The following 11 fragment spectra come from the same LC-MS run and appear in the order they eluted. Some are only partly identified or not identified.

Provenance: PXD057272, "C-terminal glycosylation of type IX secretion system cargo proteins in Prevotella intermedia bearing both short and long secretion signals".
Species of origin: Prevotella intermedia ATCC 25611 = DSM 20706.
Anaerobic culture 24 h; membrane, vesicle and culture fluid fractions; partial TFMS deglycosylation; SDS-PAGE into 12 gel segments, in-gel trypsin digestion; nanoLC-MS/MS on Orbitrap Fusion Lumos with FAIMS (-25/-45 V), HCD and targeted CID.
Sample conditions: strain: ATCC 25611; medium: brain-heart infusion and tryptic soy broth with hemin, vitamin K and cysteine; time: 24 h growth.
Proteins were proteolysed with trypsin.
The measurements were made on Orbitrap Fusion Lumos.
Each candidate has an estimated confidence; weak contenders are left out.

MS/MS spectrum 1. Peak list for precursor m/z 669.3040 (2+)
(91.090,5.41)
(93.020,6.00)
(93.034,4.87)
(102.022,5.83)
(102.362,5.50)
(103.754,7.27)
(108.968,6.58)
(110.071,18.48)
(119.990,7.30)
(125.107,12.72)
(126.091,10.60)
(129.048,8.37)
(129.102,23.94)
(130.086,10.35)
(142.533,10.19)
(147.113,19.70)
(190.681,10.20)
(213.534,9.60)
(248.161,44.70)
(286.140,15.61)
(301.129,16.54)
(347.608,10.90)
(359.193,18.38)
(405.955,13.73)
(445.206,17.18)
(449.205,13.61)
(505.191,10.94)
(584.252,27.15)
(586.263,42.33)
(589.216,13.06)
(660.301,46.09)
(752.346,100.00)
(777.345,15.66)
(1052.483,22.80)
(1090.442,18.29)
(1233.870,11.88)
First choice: [Acetyl]-KDYHPYDETK 55%; K[Acetyl]DYHPYDETK 35%
Localization is not certain.
Peak assignments for the leading candidate:
(91.090,5.41) ?
(93.020,6.00) ?
(93.034,4.87) ?
(102.022,5.83) ?
(102.362,5.50) ?
(103.754,7.27) ?
(108.968,6.58) ?
(110.071,18.48) H immonium
(119.990,7.30) ?
(125.107,12.72) ?
(126.091,10.60) ?
(129.048,8.37) ?
(129.102,23.94) y1-H2O
(130.086,10.35) y1-NH3
(142.533,10.19) ?
(147.113,19.70) y1
(190.681,10.20) ?
(213.534,9.60) ?
(248.161,44.70) y2
(286.140,15.61) b2
(301.129,16.54) internal YH
(347.608,10.90) ?
(359.193,18.38) y3-H2O
(405.955,13.73) ?
(445.206,17.18) y7++
(449.205,13.61) b3
(505.191,10.94) internal PYDE
(584.252,27.15) y9++
(586.263,42.33) b4
(589.216,13.06) ?
(660.301,46.09) precursor-H2O++
(752.346,100.00) y6
(777.345,15.66) ?
(1052.483,22.80) ?
(1090.442,18.29) b8
(1233.870,11.88) ?

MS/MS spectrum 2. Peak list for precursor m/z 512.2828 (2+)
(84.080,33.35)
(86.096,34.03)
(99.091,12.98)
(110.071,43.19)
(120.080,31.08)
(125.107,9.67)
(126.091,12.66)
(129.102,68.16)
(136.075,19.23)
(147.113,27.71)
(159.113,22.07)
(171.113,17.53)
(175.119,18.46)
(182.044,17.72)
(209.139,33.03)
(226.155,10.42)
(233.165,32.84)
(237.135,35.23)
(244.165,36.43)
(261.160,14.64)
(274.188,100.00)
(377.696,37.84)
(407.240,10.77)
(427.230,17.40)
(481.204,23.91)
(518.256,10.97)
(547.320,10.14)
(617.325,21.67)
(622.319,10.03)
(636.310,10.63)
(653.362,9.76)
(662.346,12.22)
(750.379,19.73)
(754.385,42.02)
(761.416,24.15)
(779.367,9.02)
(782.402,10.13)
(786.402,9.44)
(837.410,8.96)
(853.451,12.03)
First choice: [Acetyl]-KVHVEDVR 75%; K[Acetyl]VHVEDVR 15%
Localization is not certain.
Peak assignments for the leading candidate:
(84.080,33.35) K-NH3 immonium
(86.096,34.03) ?
(99.091,12.98) ?
(110.071,43.19) H immonium
(120.080,31.08) ?
(125.107,9.67) ?
(126.091,12.66) ?
(129.102,68.16) ?
(136.075,19.23) ?
(147.113,27.71) ?
(159.113,22.07) ?
(171.113,17.53) b1
(175.119,18.46) y1
(182.044,17.72) ?
(209.139,33.03) ?
(226.155,10.42) ?
(233.165,32.84) ?
(237.135,35.23) ?
(244.165,36.43) ?
(261.160,14.64) ?
(274.188,100.00) y2
(377.696,37.84) y6++
(407.240,10.77) b3
(427.230,17.40) y7++
(481.204,23.91) internal HVED
(518.256,10.97) y4
(547.320,10.14) ?
(617.325,21.67) y5
(622.319,10.03) ?
(636.310,10.63) ?
(653.362,9.76) ?
(662.346,12.22) ?
(750.379,19.73) b6
(754.385,42.02) y6
(761.416,24.15) ?
(779.367,9.02) ?
(782.402,10.13) ?
(786.402,9.44) ?
(837.410,8.96) ?
(853.451,12.03) y7

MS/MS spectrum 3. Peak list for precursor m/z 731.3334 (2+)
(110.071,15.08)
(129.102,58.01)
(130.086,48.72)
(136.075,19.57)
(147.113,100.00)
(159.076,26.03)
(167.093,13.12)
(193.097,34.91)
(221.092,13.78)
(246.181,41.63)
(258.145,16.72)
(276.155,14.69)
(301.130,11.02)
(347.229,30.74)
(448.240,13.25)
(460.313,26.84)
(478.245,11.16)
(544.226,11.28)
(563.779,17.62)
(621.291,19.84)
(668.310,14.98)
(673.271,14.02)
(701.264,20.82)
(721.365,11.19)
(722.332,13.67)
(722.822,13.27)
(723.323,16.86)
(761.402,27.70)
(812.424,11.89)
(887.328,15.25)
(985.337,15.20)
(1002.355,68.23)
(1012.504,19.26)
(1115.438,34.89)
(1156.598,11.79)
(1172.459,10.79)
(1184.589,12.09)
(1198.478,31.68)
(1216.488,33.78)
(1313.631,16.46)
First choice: GYDGNH[Carbamidomethyl]GEDITVK 75%
Peak assignments:
(110.071,15.08) H immonium
(129.102,58.01) y1-H2O
(130.086,48.72) y1-NH3
(136.075,19.57) Y immonium
(147.113,100.00) y1
(159.076,26.03) ?
(167.093,13.12) ?
(193.097,34.91) a2
(221.092,13.78) b2
(246.181,41.63) y2
(258.145,16.72) ?
(276.155,14.69) ?
(301.130,11.02) ?
(347.229,30.74) y3
(448.240,13.25) ?
(460.313,26.84) y4
(478.245,11.16) y8++
(544.226,11.28) ?
(563.779,17.62) y10++
(621.291,19.84) y11++
(668.310,14.98) ?
(673.271,14.02) a6
(701.264,20.82) b6
(721.365,11.19) ?
(722.332,13.67) precursor-H2O++
(722.822,13.27) precursor-NH3++
(723.323,16.86) precursor-NH3++ iso1
(761.402,27.70) y7
(812.424,11.89) ?
(887.328,15.25) b8
(985.337,15.20) b9-NH3
(1002.355,68.23) b9
(1012.504,19.26) ?
(1115.438,34.89) b10
(1156.598,11.79) ?
(1172.459,10.79) ?
(1184.589,12.09) ?
(1198.478,31.68) b11-H2O
(1216.488,33.78) b11
(1313.631,16.46) ?

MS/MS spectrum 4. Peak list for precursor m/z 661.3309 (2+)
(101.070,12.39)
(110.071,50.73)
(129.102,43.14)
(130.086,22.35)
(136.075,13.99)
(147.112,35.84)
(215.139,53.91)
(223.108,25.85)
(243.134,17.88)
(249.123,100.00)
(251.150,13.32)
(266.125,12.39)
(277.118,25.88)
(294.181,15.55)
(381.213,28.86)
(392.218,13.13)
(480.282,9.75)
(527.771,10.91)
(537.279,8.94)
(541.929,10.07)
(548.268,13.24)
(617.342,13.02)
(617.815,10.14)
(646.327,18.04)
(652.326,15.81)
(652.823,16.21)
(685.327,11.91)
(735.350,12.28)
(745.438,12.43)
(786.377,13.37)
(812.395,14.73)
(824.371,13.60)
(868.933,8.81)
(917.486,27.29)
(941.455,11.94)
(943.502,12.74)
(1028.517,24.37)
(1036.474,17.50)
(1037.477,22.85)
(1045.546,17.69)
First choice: [Delta:H(2)C(2)]-SYQGDKHVSFK 50%
Peak assignments:
(101.070,12.39) Q immonium
(110.071,50.73) H immonium
(129.102,43.14) y1-H2O
(130.086,22.35) y1-NH3
(136.075,13.99) Y immonium
(147.112,35.84) y1
(215.139,53.91) ?
(223.108,25.85) ?
(243.134,17.88) ?
(249.123,100.00) a2
(251.150,13.32) ?
(266.125,12.39) ?
(277.118,25.88) b2
(294.181,15.55) y2
(381.213,28.86) y3
(392.218,13.13) ?
(480.282,9.75) y4
(527.771,10.91) ?
(537.279,8.94) ?
(541.929,10.07) ?
(548.268,13.24) ?
(617.342,13.02) y5
(617.815,10.14) ?
(646.327,18.04) ?
(652.326,15.81) precursor-H2O++
(652.823,16.21) precursor-NH3++
(685.327,11.91) ?
(735.350,12.28) ?
(745.438,12.43) y6
(786.377,13.37) ?
(812.395,14.73) ?
(824.371,13.60) b7-H2O
(868.933,8.81) ?
(917.486,27.29) y8
(941.455,11.94) b8
(943.502,12.74) ?
(1028.517,24.37) y9-NH3
(1036.474,17.50) ?
(1037.477,22.85) ?
(1045.546,17.69) y9

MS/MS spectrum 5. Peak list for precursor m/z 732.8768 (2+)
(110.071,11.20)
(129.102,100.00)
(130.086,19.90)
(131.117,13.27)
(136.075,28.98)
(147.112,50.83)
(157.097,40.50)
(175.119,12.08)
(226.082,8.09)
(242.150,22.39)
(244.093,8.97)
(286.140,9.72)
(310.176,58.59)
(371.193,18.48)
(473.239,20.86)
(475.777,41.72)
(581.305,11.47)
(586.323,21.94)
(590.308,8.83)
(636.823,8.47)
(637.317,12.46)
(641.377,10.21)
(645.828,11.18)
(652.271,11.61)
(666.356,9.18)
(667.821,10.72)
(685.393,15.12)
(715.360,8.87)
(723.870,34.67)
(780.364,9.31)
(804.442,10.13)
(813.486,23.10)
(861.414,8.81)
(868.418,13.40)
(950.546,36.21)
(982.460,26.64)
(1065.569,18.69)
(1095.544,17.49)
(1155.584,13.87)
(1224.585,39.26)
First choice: GVENN[Deamidated]HKVLYYK 98%
Intensity explained: 71%
Peak assignments:
(110.071,11.20) H immonium
(129.102,100.00) a2
(130.086,19.90) y1-NH3
(131.117,13.27) ?
(136.075,28.98) Y immonium
(147.112,50.83) y1
(157.097,40.50) b2
(175.119,12.08) ?
(226.082,8.09) internal EN-H2O
(242.150,22.39) ?
(244.093,8.97) internal EN
(286.140,9.72) b3
(310.176,58.59) y2
(371.193,18.48) ?
(473.239,20.86) y3
(475.777,41.72) y7++
(581.305,11.47) ?
(586.323,21.94) y4
(590.308,8.83) y9++
(636.823,8.47) ?
(637.317,12.46) ?
(641.377,10.21) ?
(645.828,11.18) y10-H2O++
(652.271,11.61) b6
(666.356,9.18) ?
(667.821,10.72) ?
(685.393,15.12) y5
(715.360,8.87) ?
(723.870,34.67) precursor-H2O++
(780.364,9.31) b7
(804.442,10.13) ?
(813.486,23.10) y6
(861.414,8.81) b8-H2O
(868.418,13.40) ?
(950.546,36.21) y7
(982.460,26.64) ?
(1065.569,18.69) y8
(1095.544,17.49) ?
(1155.584,13.87) b10
(1224.585,39.26) ?

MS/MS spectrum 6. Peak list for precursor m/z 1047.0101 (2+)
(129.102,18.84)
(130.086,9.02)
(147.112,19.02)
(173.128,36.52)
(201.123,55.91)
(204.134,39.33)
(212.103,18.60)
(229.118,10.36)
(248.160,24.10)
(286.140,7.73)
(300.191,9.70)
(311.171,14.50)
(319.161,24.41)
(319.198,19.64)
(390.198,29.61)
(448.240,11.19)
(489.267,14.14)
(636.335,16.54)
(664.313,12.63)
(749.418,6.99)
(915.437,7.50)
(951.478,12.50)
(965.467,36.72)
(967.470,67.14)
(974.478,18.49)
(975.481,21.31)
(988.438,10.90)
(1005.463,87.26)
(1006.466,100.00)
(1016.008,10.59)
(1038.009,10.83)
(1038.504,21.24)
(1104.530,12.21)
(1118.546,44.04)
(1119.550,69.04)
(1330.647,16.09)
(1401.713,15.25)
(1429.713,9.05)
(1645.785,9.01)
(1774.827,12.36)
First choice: RGVEEFTADIPN[Deamidated]VSEEATK 60%; RGVEEFTADIPNVSEEATK with an M+1 precursor 10%
A deamidated peptide is hard to tell from a heavier isotope of the unmodified one.
Peak assignments for the leading candidate:
(129.102,18.84) y1-H2O
(130.086,9.02) y1-NH3
(147.112,19.02) y1
(173.128,36.52) ?
(201.123,55.91) ?
(204.134,39.33) ?
(212.103,18.60) ?
(229.118,10.36) ?
(248.160,24.10) y2
(286.140,7.73) internal GVE
(300.191,9.70) ?
(311.171,14.50) ?
(319.161,24.41) ?
(319.198,19.64) y3
(390.198,29.61) ?
(448.240,11.19) y4
(489.267,14.14) ?
(636.335,16.54) ?
(664.313,12.63) y6
(749.418,6.99) ?
(915.437,7.50) ?
(951.478,12.50) ?
(965.467,36.72) ?
(967.470,67.14) ?
(974.478,18.49) ?
(975.481,21.31) ?
(988.438,10.90) b9-NH3
(1005.463,87.26) b9
(1006.466,100.00) b9 iso1
(1016.008,10.59) ?
(1038.009,10.83) precursor-H2O++
(1038.504,21.24) precursor-NH3++
(1104.530,12.21) ?
(1118.546,44.04) b10
(1119.550,69.04) ?
(1330.647,16.09) b12
(1401.713,15.25) ?
(1429.713,9.05) b13
(1645.785,9.01) b15
(1774.827,12.36) b16

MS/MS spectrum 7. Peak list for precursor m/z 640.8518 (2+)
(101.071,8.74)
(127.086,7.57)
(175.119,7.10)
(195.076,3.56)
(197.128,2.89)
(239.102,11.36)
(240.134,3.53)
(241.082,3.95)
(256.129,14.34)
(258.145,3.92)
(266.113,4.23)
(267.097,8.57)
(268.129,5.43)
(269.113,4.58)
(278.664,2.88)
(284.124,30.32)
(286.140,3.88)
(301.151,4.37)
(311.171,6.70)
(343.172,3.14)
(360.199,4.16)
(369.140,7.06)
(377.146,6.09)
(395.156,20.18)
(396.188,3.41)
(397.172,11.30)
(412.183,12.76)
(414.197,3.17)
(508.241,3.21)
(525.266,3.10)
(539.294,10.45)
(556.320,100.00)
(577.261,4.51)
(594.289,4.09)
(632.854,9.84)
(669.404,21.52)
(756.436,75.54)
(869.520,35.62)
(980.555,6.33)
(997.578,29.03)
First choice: [Delta:H(2)C(2)]-QEQLSIPVNAR 60%; [Delta:H(2)C(2)]-QEQISIPVNAR 15%
I/L variants: identical fragment masses.
Peak assignments for the leading candidate:
(101.071,8.74) Q immonium
(127.086,7.57) a1
(175.119,7.10) y1
(195.076,3.56) ?
(197.128,2.89) internal PV
(239.102,11.36) ?
(240.134,3.53) ?
(241.082,3.95) ?
(256.129,14.34) a2
(258.145,3.92) ?
(266.113,4.23) b2-H2O
(267.097,8.57) b2-NH3
(268.129,5.43) ?
(269.113,4.58) ?
(278.664,2.88) y5++
(284.124,30.32) b2
(286.140,3.88) ?
(301.151,4.37) ?
(311.171,6.70) internal PVN
(343.172,3.14) y3-NH3
(360.199,4.16) y3
(369.140,7.06) ?
(377.146,6.09) ?
(395.156,20.18) b3-NH3
(396.188,3.41) ?
(397.172,11.30) ?
(412.183,12.76) b3
(414.197,3.17) ?
(508.241,3.21) b4-NH3
(525.266,3.10) b4
(539.294,10.45) y5-NH3
(556.320,100.00) y5
(577.261,4.51) ?
(594.289,4.09) b5-H2O
(632.854,9.84) ?
(669.404,21.52) y6
(756.436,75.54) y7
(869.520,35.62) y8
(980.555,6.33) y9-NH3
(997.578,29.03) y9

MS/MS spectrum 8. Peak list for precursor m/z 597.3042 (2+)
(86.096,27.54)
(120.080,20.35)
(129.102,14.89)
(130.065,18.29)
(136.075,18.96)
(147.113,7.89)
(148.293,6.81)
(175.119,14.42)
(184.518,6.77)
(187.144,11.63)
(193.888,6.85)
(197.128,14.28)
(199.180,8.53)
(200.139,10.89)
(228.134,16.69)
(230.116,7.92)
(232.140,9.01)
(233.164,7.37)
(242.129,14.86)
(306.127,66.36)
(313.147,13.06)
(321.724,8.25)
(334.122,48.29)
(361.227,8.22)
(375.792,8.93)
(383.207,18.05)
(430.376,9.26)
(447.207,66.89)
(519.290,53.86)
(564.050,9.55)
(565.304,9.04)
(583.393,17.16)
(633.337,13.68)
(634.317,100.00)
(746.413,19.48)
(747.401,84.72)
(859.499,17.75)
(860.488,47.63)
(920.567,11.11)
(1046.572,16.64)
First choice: M[Oxidation]WLIN[Deamidated]SSIGR 90%; MW[Oxidation]LIN[Deamidated]SSIGR 5%
Localization is not certain.
Intensity explained: 63%
Peak assignments for the leading candidate:
(86.096,27.54) L/I immonium
(120.080,20.35) ?
(129.102,14.89) ?
(130.065,18.29) ?
(136.075,18.96) ?
(147.113,7.89) ?
(148.293,6.81) ?
(175.119,14.42) y1
(184.518,6.77) ?
(187.144,11.63) ?
(193.888,6.85) ?
(197.128,14.28) ?
(199.180,8.53) ?
(200.139,10.89) ?
(228.134,16.69) ?
(230.116,7.92) ?
(232.140,9.01) y2
(233.164,7.37) ?
(242.129,14.86) ?
(306.127,66.36) a2
(313.147,13.06) ?
(321.724,8.25) ?
(334.122,48.29) b2
(361.227,8.22) ?
(375.792,8.93) ?
(383.207,18.05) b3-CH4SO
(430.376,9.26) ?
(447.207,66.89) b3
(519.290,53.86) y5
(564.050,9.55) ?
(565.304,9.04) precursor-CH4SO++
(583.393,17.16) ?
(633.337,13.68) ?
(634.317,100.00) y6
(746.413,19.48) ?
(747.401,84.72) y7
(859.499,17.75) ?
(860.488,47.63) y8
(920.567,11.11) ?
(1046.572,16.64) y9

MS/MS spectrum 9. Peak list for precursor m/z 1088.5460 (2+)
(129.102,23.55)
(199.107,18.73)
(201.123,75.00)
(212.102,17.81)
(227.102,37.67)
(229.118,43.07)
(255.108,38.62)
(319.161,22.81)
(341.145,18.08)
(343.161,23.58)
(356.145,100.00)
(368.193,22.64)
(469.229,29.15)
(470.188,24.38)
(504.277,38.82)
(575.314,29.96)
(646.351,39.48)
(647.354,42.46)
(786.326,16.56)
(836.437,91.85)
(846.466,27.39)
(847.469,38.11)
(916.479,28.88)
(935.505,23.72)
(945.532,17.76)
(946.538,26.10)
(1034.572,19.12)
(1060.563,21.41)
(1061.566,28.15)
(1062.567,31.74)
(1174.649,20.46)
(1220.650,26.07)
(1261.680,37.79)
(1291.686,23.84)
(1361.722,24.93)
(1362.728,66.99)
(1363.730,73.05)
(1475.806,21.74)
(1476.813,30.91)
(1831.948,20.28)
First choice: [Delta:H(2)C(2)]-NNLSESDVAWVVPHEANLR 35%
Peak assignments:
(129.102,23.55) ?
(199.107,18.73) ?
(201.123,75.00) ?
(212.102,17.81) ?
(227.102,37.67) ?
(229.118,43.07) ?
(255.108,38.62) b2
(319.161,22.81) ?
(341.145,18.08) ?
(343.161,23.58) ?
(356.145,100.00) ?
(368.193,22.64) b3
(469.229,29.15) ?
(470.188,24.38) ?
(504.277,38.82) ?
(575.314,29.96) ?
(646.351,39.48) y11++
(647.354,42.46) ?
(786.326,16.56) b7
(836.437,91.85) y7
(846.466,27.39) ?
(847.469,38.11) ?
(916.479,28.88) ?
(935.505,23.72) y8
(945.532,17.76) ?
(946.538,26.10) ?
(1034.572,19.12) y9
(1060.563,21.41) ?
(1061.566,28.15) ?
(1062.567,31.74) ?
(1174.649,20.46) ?
(1220.650,26.07) y10
(1261.680,37.79) ?
(1291.686,23.84) y11
(1361.722,24.93) ?
(1362.728,66.99) ?
(1363.730,73.05) ?
(1475.806,21.74) ?
(1476.813,30.91) ?
(1831.948,20.28) ?

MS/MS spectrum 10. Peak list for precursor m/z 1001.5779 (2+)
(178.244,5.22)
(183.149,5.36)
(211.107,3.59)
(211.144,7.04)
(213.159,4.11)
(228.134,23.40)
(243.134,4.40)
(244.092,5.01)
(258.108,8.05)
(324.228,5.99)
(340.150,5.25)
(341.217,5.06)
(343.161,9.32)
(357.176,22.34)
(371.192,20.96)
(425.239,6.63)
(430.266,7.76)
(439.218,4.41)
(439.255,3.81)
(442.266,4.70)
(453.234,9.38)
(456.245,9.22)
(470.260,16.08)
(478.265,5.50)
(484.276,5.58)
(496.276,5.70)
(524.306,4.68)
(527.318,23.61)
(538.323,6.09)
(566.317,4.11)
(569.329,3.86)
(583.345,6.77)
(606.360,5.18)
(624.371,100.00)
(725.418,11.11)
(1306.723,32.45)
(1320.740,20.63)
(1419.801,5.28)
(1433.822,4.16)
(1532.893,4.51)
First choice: LNE[Methyl]VLLPIIEETPPPSVK 80%
Peak assignments:
(178.244,5.22) ?
(183.149,5.36) internal LP-CO
(211.107,3.59) b2-NH3
(211.144,7.04) internal LP
(213.159,4.11) internal VL
(228.134,23.40) b2
(243.134,4.40) internal E[Methyl]V
(244.092,5.01) ?
(258.108,8.05) internal NE[Methyl]
(324.228,5.99) internal LLP
(340.150,5.25) ?
(341.217,5.06) ?
(343.161,9.32) ?
(357.176,22.34) internal NE[Methyl]V
(371.192,20.96) b3
(425.239,6.63) ?
(430.266,7.76) y4
(439.218,4.41) ?
(439.255,3.81) ?
(442.266,4.70) a4
(453.234,9.38) b4-NH3
(456.245,9.22) ?
(470.260,16.08) b4
(478.265,5.50) internal PPPSV
(484.276,5.58) ?
(496.276,5.70) ?
(524.306,4.68) ?
(527.318,23.61) y5
(538.323,6.09) ?
(566.317,4.11) b5-NH3
(569.329,3.86) ?
(583.345,6.77) b5
(606.360,5.18) y6-H2O
(624.371,100.00) y6
(725.418,11.11) y7
(1306.723,32.45) y12
(1320.740,20.63) ?
(1419.801,5.28) y13
(1433.822,4.16) ?
(1532.893,4.51) y14

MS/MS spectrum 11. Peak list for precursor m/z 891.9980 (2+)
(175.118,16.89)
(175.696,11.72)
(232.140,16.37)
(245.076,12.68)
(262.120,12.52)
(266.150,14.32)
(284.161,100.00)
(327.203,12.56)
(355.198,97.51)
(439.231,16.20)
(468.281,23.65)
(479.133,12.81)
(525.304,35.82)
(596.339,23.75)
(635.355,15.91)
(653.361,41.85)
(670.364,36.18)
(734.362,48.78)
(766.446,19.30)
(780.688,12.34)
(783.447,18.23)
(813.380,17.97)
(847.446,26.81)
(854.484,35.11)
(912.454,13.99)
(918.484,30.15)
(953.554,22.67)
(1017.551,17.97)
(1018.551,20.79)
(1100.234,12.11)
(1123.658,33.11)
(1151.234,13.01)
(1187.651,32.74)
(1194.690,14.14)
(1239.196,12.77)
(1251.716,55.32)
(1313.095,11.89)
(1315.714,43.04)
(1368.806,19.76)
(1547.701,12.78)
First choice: [Acetyl]-LGAAIGAGLVAIGAGM[Oxidation]GIGR 90%
Intensity explained: 82%
Peak assignments:
(175.118,16.89) y1
(175.696,11.72) ?
(232.140,16.37) y2
(245.076,12.68) ?
(262.120,12.52) ?
(266.150,14.32) b3-H2O
(284.161,100.00) b3
(327.203,12.56) a4
(355.198,97.51) b4
(439.231,16.20) ?
(468.281,23.65) b5
(479.133,12.81) ?
(525.304,35.82) b6
(596.339,23.75) b7
(635.355,15.91) b8-H2O
(653.361,41.85) b8
(670.364,36.18) y8-CH4SO
(734.362,48.78) y8
(766.446,19.30) b9
(780.688,12.34) ?
(783.447,18.23) y9-CH4SO
(813.380,17.97) ?
(847.446,26.81) y9
(854.484,35.11) y10-CH4SO
(912.454,13.99) ?
(918.484,30.15) y10
(953.554,22.67) y11-CH4SO
(1017.551,17.97) y11
(1018.551,20.79) y11 iso1
(1100.234,12.11) ?
(1123.658,33.11) y13-CH4SO
(1151.234,13.01) ?
(1187.651,32.74) y13
(1194.690,14.14) y14-CH4SO
(1239.196,12.77) ?
(1251.716,55.32) y15-CH4SO
(1313.095,11.89) ?
(1315.714,43.04) y15
(1368.806,19.76) ?
(1547.701,12.78) ?